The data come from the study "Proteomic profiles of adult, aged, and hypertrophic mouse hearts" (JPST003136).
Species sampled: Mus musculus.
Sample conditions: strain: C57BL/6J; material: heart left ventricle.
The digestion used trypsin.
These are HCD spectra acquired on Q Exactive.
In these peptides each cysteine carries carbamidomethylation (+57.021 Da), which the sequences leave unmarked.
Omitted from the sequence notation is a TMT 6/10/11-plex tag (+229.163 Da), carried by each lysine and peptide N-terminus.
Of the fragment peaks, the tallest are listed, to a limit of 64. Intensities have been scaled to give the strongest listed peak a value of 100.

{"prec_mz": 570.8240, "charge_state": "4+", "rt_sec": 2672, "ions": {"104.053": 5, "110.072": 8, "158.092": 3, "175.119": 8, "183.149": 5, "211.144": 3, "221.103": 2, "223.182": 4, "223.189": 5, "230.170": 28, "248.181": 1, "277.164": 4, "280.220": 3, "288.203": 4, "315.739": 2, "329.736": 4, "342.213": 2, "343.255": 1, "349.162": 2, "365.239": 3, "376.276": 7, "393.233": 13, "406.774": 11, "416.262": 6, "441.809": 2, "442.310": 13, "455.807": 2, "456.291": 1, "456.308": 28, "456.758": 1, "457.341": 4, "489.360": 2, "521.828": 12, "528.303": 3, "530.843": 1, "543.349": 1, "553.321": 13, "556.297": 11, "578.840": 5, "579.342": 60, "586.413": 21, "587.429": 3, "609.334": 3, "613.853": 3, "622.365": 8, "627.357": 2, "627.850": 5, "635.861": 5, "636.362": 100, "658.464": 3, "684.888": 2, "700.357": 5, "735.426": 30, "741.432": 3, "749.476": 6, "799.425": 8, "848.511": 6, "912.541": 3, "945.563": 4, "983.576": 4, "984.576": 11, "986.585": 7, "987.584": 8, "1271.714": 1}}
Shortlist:
* KAPGVMDNPLVM(ox)HQLR | near certain
Modifications: oxidation on M12 | Elemental formula: C94[13C]8H172N26[15N]2O26S2 | Bonds covered: 14 of 15 | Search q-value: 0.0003 | Species: Mus musculus
What each peak is: immonium M at 104.053; immonium H at 110.072; y1-NH3 at 158.092; y1 at 175.119; int PL-CO at 183.149; int PL at 211.144; cleaved tag at 230.170; y4^2 at 277.164; y2 at 288.203; b2^2 at 329.736; b4^2 at 406.774; y3 at 416.262; b5^2 at 456.308; y7^2 at 456.758; b6^2 at 521.828; y4 at 553.321; b7^2 at 579.342; b1 at 587.429; b8-H2O^2 at 627.357; b8-NH3^2 at 627.850; b8^2 at 636.362; b2 at 658.464; b9^2 at 684.888; y5 at 700.357; y6-CH4SO at 735.426; b10^2 at 741.432; y6 at 799.425; y7-CH4SO at 848.511; y8-CH4SO at 945.563; b8 at 1271.714